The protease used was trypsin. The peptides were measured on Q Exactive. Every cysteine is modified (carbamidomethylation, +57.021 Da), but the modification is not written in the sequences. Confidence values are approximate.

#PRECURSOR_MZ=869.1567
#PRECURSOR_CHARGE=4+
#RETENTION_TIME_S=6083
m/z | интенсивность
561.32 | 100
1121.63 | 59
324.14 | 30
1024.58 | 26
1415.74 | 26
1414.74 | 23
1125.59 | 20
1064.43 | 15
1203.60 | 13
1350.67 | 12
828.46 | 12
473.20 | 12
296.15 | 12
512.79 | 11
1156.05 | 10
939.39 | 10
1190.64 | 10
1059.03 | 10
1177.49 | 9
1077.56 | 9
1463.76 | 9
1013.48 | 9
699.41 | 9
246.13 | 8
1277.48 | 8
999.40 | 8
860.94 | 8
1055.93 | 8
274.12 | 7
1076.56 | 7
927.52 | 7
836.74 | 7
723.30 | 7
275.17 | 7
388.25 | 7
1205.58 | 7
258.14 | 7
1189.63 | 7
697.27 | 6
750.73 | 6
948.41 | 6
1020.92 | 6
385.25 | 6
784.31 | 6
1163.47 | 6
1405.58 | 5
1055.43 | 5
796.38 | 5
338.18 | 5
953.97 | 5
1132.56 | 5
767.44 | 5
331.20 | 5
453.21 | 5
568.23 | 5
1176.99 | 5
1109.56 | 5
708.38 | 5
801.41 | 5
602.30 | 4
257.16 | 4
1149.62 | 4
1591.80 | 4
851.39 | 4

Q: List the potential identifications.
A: SHLDDESTNYDKPPYDYSPQPPVESNLPLR
Confidence in the match: 99%
Other contenders: -

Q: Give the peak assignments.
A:
b3 338.18
y3 385.25
b4 453.21
int PPYD 473.20
y9++ 512.79
y10++ 561.32
b5 568.23
b6 697.27
y6 699.41
y13-H2O++ 708.38
int PPYDYS 723.30
b7 784.31
y7 828.46
y8 927.52
b16++ 939.39
b9 999.40
b17++ 1020.92
y9 1024.58
b18-H2O++ 1055.43
b18-NH3++ 1055.93
b18++ 1064.43
y10 1121.63
b20++ 1176.99
b20++ isotope 1177.49
b11 1277.48
b12 1405.58